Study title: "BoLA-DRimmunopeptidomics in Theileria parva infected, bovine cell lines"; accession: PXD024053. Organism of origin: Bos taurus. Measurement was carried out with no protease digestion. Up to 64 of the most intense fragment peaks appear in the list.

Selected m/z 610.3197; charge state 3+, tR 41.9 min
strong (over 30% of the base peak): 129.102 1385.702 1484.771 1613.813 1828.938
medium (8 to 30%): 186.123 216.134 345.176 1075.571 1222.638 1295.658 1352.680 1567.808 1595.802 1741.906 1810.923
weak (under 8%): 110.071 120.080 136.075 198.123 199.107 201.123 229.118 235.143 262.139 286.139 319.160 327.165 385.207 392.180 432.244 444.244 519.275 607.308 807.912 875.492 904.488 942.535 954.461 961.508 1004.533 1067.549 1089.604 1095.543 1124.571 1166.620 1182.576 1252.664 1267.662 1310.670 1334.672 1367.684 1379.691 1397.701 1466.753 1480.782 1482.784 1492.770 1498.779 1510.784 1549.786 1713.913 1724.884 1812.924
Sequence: SKEVYFAERVTSLGKD
Conf.: secure
Mods: none; Chemical formula: C81H129N21O27; Theoretical neutral mass: 1827.9367 Da; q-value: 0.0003; Order not fixed by the main ion series: R9-T11, K15-D16
Fragment matches: 1613.813 (y14+), 1828.938 (precursor+), 1385.702 (y12+), 1484.771 (y13+), 1222.638 (y11+), 1595.802 (y14-H2O+), 216.134 (b2+), 186.123 (internal GK), 1567.808 (b14+), 1741.906 (y15+), 345.176 (b3+), 1075.571 (y10+), 1397.701 (b12+), 319.160 (y3+), 136.075 (Imm-Y), 1482.784 (a13+), 262.139 (y2+), 201.123 (internal VT), 1379.691 (b12-H2O+), 1510.784 (b13+), 1724.884 (y15-NH3+), 444.244 (b4+), 327.165 (b3-H2O+), 1492.770 (b13-H2O+), 120.080 (Imm-F), 198.123 (b2-H2O+), 229.118 (internal EV), 1549.786 (b14-H2O+), 1367.684 (y12-H2O+), 1466.753 (y13-H2O+), 1310.670 (b11+), 1004.533 (y9+), 519.275 (y5+), 875.492 (y8+), 199.107 (b2-NH3+), 607.308 (b5+), 954.461 (b8+), 392.180 (internal EVY), 432.244 (y4+)